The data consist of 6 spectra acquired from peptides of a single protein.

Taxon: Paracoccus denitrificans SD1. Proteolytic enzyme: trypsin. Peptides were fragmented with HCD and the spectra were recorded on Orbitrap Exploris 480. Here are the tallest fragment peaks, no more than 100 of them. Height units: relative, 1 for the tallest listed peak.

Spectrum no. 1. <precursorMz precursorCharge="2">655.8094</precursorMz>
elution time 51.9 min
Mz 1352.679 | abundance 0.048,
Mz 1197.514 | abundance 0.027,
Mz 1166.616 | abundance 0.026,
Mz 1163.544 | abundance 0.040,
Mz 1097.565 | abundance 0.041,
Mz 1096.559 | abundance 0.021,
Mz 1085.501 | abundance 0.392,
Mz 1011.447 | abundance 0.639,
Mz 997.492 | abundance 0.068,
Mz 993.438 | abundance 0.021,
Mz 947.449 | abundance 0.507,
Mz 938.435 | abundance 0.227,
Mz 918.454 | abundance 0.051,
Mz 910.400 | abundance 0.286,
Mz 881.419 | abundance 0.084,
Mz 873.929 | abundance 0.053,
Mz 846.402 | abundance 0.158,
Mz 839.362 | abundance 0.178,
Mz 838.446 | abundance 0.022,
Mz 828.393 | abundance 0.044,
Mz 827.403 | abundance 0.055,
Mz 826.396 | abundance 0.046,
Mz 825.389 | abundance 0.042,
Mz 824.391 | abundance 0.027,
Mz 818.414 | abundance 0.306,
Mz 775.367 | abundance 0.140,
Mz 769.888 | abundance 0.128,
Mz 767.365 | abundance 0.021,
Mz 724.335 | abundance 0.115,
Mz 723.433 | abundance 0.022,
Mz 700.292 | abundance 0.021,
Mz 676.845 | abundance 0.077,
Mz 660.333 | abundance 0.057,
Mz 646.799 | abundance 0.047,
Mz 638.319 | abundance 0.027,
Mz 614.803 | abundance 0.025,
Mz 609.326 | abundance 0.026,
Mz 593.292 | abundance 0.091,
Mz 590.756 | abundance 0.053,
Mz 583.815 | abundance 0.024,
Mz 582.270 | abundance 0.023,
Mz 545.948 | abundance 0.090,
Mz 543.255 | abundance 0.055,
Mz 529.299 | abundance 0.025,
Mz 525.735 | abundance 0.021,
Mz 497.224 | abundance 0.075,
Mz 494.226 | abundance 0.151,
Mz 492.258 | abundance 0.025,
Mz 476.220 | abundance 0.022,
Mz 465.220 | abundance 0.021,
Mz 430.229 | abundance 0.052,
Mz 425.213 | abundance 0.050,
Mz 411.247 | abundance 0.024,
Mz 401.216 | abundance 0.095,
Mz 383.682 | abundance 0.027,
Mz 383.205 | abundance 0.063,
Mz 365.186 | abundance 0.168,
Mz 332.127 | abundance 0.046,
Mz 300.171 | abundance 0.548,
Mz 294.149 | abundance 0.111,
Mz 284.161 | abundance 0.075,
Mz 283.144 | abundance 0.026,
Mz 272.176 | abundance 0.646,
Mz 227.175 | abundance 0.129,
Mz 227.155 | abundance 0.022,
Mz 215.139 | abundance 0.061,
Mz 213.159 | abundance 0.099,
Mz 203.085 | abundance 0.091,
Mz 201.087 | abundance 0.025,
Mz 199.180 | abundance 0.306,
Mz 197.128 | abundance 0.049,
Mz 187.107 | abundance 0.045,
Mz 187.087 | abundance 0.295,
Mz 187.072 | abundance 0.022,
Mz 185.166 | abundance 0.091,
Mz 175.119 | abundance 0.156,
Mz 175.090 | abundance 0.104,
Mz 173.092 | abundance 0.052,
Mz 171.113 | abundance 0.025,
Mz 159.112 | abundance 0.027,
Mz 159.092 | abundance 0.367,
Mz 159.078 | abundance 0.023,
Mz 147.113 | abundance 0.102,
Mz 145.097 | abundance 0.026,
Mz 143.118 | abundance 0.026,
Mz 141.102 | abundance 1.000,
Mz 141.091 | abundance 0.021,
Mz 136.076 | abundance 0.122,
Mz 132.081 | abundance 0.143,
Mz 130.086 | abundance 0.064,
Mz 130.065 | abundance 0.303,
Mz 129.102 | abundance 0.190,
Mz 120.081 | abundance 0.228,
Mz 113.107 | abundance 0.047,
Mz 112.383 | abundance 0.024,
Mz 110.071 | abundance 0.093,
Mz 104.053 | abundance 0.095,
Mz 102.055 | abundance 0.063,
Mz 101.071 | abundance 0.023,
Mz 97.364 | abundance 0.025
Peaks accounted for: y1 +K at 147.113, y2 +M(ox) at 294.149, y3 +A at 365.186, y4 +E at 494.226, y5 +V at 593.292, y6 +M at 724.335, y7 +D at 839.362, y8 +A at 910.400, y9 +T at 1011.447, y10 +W at 1197.514, b2 +LW at 300.171, b3 +T at 401.216, y1-H2O at 129.102, y1-NH3 at 130.086, y4-CH4SO at 430.229, y4-H2O at 476.220, y5-CH4SO at 529.299, y6-CH4SO at 660.333, y7-CH4SO at 775.367, y8-CH4SO at 846.402, y9-CH4SO at 947.449, y9-H2O at 993.438, y9-H2O(2+) at 497.224, y10-NH3(2+) at 590.756, b3-H2O at 383.205, a2 at 272.176, parent-H2O(2+) at 646.799, Imm-E at 102.055, Imm-M at 104.053, Imm-W at 159.092
Peptide candidates:
  LWTADMVEAM(ox)K (99%)

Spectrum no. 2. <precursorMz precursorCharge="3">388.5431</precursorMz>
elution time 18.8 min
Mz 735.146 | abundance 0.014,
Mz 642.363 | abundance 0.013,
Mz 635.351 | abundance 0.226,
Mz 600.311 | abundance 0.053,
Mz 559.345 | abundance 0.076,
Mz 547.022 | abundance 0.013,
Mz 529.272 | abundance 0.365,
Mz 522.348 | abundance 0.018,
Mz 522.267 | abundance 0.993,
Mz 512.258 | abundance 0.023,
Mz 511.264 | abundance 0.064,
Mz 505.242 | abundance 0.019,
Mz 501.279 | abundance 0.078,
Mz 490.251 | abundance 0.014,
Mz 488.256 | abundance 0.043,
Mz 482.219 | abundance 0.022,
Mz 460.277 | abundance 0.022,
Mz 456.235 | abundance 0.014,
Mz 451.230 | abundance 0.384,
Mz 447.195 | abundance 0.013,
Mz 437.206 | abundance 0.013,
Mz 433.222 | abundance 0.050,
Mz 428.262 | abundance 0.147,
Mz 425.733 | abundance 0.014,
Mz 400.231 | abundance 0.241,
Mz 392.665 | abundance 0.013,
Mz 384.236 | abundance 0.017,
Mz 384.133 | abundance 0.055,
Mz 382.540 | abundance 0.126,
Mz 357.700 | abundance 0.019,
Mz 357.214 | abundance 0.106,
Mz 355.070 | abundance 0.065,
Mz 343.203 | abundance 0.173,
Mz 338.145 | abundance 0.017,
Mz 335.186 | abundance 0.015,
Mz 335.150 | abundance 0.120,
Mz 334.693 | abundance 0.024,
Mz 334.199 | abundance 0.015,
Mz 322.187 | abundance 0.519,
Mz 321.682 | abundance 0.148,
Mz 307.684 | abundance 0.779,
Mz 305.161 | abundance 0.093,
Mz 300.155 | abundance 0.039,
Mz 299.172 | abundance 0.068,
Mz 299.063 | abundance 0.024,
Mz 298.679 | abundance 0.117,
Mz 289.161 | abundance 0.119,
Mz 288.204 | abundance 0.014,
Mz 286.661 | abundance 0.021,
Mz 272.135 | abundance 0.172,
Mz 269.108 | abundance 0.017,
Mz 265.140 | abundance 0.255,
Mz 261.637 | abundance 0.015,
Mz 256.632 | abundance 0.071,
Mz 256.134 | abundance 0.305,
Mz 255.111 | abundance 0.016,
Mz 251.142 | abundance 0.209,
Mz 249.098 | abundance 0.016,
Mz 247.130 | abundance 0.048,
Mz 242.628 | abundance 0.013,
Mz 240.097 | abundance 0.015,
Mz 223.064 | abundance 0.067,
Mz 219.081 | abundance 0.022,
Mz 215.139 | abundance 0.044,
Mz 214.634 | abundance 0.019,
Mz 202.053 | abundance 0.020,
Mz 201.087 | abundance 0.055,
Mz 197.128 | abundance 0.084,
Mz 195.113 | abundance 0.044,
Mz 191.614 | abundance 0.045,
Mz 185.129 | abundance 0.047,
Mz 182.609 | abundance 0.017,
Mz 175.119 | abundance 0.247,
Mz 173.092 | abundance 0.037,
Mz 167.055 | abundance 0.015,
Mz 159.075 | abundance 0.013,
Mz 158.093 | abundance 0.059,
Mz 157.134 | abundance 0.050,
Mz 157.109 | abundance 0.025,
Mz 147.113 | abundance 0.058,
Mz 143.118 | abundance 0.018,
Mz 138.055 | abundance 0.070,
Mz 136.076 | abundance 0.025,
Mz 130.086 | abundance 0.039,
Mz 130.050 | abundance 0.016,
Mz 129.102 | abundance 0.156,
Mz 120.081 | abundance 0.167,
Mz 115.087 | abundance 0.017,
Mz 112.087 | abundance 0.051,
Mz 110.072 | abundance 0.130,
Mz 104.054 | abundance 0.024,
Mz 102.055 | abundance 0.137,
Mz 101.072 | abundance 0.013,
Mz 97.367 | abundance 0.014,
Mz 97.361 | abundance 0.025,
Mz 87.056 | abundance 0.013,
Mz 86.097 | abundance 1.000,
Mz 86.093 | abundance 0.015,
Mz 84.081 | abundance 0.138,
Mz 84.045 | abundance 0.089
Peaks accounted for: y1 +R at 175.119, y2 +F at 322.187, y3 +E at 451.230, y4 +A at 522.267, y4(2+) at 261.637, y5 +I at 635.351, b2 +RD at 272.135, b3 +K at 400.231, b4 +E at 529.272, b4(2+) at 265.140, b5 +I at 642.363, b5(2+) at 321.682, y1-H2O at 157.109, y1-NH3 at 158.093, y2-NH3 at 305.161, y3-H2O at 433.222, y4-NH3 at 505.242, b2-NH3 at 255.111, b3-H2O(2+) at 191.614, b4-H2O at 511.264, b4-H2O(2+) at 256.134, a4 at 501.279, parent-H2O(3+) at 382.540, IA-CO internal at 157.134, AE-CO internal at 173.092, IA internal at 185.129, AE internal at 201.087, Imm-E-H2O at 84.045, Imm-K-NH3 at 84.081, Imm-L/I at 86.097, Imm-E at 102.055, Imm-R-NH3 at 112.087, Imm-F at 120.081
Peptide candidates:
  RDKEIAEFR (99%)

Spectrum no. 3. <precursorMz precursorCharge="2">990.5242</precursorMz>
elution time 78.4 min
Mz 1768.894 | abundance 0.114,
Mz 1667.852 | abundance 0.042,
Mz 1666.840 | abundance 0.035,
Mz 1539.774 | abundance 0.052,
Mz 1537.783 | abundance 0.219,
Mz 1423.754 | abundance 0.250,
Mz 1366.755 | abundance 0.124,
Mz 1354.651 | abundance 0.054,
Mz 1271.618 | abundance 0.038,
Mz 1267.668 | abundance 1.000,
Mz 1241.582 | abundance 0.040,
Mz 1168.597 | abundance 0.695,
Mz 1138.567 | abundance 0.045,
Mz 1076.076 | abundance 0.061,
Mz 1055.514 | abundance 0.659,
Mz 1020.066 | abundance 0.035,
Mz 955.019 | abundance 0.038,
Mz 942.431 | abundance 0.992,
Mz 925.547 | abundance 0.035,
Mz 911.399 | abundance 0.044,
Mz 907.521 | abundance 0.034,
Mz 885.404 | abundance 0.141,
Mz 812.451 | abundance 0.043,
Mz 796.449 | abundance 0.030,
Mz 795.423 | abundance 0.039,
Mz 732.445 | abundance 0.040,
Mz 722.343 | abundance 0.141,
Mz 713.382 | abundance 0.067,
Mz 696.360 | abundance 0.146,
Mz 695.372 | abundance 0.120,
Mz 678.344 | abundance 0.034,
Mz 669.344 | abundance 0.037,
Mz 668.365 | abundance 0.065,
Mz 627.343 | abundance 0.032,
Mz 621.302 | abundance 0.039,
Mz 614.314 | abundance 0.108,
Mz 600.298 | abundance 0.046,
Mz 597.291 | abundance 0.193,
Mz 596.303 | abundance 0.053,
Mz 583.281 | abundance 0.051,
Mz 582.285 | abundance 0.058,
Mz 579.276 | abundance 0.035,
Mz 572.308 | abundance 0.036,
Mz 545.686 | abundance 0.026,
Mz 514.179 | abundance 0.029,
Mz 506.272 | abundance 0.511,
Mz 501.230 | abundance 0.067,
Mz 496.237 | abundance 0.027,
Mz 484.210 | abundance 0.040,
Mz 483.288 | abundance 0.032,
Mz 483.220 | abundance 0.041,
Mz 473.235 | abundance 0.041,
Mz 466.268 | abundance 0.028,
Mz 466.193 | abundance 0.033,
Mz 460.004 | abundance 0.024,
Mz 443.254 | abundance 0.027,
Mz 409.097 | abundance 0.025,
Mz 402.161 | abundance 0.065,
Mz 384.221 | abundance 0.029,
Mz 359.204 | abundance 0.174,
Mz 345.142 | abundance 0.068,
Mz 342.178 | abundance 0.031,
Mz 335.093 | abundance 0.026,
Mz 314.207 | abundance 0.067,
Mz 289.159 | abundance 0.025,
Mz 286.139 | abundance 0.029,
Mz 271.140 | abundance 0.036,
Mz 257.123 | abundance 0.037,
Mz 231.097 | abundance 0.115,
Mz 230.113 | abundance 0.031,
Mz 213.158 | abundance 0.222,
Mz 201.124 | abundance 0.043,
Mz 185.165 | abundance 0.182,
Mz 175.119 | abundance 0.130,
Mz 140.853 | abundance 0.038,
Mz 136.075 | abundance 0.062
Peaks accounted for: y1 +R at 175.119, y3 +PS at 359.204, y4 +F at 506.272, y5 +D at 621.302, y6 +T at 722.343, y7 +Y at 885.404, y8 +G at 942.431, y9 +I at 1055.514, y10 +I at 1168.597, y11 +V at 1267.668, y13 +GV at 1423.754, y15 +EN at 1666.840, b2 +IV at 213.158, b3 +T at 314.207, b4 +E at 443.254, b6 +NG at 614.314, b7 +V at 713.382, b8 +V at 812.451, y3-NH3 at 342.178, b6-H2O at 596.303, b6-NH3 at 597.291, b7-H2O at 695.372, b7-NH3 at 696.360, b8-NH3 at 795.423, b9-H2O at 907.521, a2 at 185.165, VT internal at 201.124, TE internal at 231.097, NGV internal at 271.140, TEN internal at 345.142, TENG internal at 402.161, Imm-Y at 136.075, y15+i at 1667.852
Peptide candidates:
  IVTENGVVIIGYTDFPSR (99%)

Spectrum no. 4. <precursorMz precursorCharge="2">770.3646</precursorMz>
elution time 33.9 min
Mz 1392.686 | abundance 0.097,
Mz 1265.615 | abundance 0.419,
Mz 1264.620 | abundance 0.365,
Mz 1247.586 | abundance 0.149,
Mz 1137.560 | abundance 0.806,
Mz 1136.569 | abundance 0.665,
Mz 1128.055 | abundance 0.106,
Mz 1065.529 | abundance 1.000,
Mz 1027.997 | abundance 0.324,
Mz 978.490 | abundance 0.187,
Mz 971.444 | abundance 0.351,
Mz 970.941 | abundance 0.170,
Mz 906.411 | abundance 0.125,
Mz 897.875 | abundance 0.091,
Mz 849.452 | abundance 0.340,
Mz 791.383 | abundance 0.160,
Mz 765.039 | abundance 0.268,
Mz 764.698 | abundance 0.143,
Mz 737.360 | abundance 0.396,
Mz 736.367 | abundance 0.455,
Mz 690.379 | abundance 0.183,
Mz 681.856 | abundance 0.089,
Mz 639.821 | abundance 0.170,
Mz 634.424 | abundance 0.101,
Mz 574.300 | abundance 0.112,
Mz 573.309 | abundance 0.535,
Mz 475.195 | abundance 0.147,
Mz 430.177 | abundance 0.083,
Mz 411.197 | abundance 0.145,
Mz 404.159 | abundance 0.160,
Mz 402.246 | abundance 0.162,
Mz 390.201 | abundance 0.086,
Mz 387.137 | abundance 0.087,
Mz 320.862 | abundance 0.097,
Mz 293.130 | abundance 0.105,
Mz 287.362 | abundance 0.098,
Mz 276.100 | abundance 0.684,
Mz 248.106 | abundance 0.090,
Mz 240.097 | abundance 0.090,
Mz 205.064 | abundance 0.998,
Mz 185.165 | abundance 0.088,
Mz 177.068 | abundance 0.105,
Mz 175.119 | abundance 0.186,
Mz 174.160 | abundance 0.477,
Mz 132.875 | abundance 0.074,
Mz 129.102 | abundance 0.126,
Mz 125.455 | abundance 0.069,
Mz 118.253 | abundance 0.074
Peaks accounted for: y1 +R at 175.119, y3 +NI at 402.246, y5 +GN at 573.309, y6 +Y at 736.367, y7 +L at 849.452, y8 +E at 978.490, y9 +S at 1065.529, y10 +A at 1136.569, y11 +Q at 1264.620, y13 +GA at 1392.686, b2 +M(ox)G at 205.064, b3 +A at 276.100, b4 +Q at 404.159, b5 +A at 475.195, y11-NH3 at 1247.586, b4-NH3 at 387.137, b5-CH4SO at 411.197, a2 at 177.068, a3 at 248.106, y11+i at 1265.615
Peptide candidates:
  M(ox)GAQASELYGNNIR (99%)

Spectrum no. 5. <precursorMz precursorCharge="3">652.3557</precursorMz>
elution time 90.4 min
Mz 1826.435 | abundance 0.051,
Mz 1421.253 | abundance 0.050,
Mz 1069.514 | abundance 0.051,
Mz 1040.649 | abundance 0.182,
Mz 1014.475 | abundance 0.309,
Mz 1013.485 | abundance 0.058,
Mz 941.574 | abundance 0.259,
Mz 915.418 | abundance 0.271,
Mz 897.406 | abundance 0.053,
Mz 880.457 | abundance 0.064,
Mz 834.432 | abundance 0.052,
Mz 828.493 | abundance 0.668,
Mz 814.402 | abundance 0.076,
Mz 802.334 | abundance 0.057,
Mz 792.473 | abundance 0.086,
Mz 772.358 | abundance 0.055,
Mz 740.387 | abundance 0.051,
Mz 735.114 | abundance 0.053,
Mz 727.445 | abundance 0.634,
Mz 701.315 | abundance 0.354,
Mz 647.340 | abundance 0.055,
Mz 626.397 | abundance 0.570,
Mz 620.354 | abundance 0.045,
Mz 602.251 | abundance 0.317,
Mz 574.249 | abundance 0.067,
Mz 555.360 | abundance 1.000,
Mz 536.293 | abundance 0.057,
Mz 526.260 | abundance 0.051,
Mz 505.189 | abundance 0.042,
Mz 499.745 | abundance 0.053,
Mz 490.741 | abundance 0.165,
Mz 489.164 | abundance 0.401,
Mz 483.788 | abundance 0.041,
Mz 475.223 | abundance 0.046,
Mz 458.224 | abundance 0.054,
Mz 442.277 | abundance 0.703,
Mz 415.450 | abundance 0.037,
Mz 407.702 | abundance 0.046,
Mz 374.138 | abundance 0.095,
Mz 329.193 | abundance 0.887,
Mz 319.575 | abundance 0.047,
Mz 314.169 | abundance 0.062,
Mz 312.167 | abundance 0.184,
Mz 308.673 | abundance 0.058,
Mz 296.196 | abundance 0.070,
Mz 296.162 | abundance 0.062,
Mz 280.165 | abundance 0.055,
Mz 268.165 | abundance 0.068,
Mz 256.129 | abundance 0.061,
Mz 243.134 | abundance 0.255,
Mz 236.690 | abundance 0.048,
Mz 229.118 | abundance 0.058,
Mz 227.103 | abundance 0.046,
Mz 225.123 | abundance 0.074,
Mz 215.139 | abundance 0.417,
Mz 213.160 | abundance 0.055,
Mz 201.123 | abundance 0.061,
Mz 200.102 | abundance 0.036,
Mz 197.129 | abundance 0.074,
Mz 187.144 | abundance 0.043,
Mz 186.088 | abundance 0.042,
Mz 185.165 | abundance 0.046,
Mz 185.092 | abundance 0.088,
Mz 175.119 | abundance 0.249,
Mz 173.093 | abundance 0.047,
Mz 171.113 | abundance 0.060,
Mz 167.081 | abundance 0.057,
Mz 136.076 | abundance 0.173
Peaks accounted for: y1 +R at 175.119, y3 +PG at 329.193, y4 +I at 442.277, y5 +L at 555.360, y6 +A at 626.397, y7 +T at 727.445, y8 +T at 828.493, y9 +I at 941.574, y10 +V at 1040.649, b2 +EL at 243.134, b3 +A at 314.169, b7 at 802.334, b8 +I at 915.418, b9 +V at 1014.475, y3-NH3 at 312.167, b2-H2O at 225.123, b3-H2O at 296.162, b8-H2O at 897.406, a2 at 215.139, TA internal at 173.093, IV-CO internal at 185.165, DI-CO internal at 201.123, IV internal at 213.160, PE internal at 227.103, DI internal at 229.118, IPG internal at 268.165, PEM(ox) internal at 374.138, M(ox)DIV internal at 475.223, PEM(ox)D internal at 489.164, PEM(ox)DI internal at 602.251, PEM(ox)DIV internal at 701.315
Peptide candidates:
  ELAPEM(ox)DIVITTALIPGR (99%)

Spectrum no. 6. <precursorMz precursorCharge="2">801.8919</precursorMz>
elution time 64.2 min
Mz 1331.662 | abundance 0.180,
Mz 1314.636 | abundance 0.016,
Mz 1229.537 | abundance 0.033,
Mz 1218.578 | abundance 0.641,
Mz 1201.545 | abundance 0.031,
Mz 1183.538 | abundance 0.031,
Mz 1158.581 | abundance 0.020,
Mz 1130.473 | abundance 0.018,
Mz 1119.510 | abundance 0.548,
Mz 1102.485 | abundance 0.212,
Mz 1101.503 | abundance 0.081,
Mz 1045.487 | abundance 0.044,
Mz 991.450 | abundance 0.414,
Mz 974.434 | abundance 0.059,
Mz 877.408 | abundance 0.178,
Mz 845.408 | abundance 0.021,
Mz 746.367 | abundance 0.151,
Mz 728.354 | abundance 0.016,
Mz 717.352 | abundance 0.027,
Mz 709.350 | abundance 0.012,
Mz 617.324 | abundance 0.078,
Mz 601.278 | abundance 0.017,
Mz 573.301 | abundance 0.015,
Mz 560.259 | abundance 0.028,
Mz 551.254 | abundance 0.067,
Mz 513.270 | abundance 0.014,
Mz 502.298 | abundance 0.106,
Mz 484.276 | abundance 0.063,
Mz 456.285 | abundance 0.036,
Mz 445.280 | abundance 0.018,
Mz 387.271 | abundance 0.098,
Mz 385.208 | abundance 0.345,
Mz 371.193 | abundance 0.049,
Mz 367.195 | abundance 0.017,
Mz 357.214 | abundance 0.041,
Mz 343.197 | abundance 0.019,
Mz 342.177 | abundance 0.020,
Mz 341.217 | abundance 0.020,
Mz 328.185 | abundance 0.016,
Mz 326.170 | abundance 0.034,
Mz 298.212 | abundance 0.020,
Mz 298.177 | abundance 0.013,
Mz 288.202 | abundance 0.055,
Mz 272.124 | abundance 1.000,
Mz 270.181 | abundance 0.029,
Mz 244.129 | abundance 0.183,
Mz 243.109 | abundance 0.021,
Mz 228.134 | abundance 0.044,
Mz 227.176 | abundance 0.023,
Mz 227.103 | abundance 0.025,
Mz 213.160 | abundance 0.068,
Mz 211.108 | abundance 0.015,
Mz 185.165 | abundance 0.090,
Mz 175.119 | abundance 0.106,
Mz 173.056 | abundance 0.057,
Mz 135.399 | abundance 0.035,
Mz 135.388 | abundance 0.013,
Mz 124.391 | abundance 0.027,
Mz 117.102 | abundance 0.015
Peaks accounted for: y1 +R at 175.119, y2 +I at 288.202, y3 +V at 387.271, y4 +D at 502.298, y5 +D at 617.324, y6 +E at 746.367, y7 +M at 877.408, y8 +N at 991.450, y9 +Q at 1119.510, y9(2+) at 560.259, y10 +V at 1218.578, y11 +I at 1331.662, b2 +DG at 173.056, b3 +V at 272.124, b4 +I at 385.208, b5 +V at 484.276, y6-H2O at 728.354, y9-NH3 at 1102.485, y9-H2O(2+) at 551.254, y10-NH3 at 1201.545, y10-NH3(2+) at 601.278, y11-NH3 at 1314.636, b4-H2O at 367.195, b7-NH3 at 709.350, a3 at 244.129, a4 at 357.214, VI-CO internal at 185.165, VI internal at 213.160, VQ internal at 228.134, QN internal at 243.109, GVI internal at 270.181, DVI internal at 328.185, IVQ internal at 341.217, VQN internal at 342.177
Peptide candidates:
  DGVIVQNMEDDVIR (99%)
Probable second peptide in the scan: LLAFIAEQGSPAETR, 2+, precursor 801.93. Ions: b2 at 227.176, b3 at 298.212, b4 at 445.280, y5 at 573.301, y7 at 717.352, y8 at 845.408, y10 at 1045.487, y11 at 1158.581

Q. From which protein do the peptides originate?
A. NAD(P) transhydrogenase subunit alpha (Pden_4048, A1B9C0).

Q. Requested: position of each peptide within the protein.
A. ELAPEMDIVITTALIPGR (249-266), LWTADMVEAMK (271-281), IVTENGVVIIGYTDFPSR (306-323), MGAQASELYGNNIR (324-337), DGVIVQNMEDDVIR (348-361), RDKEIAEFR (401-409).

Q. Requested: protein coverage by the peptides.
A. Residues covered: 84; residues in the protein: 524; coverage: 16%.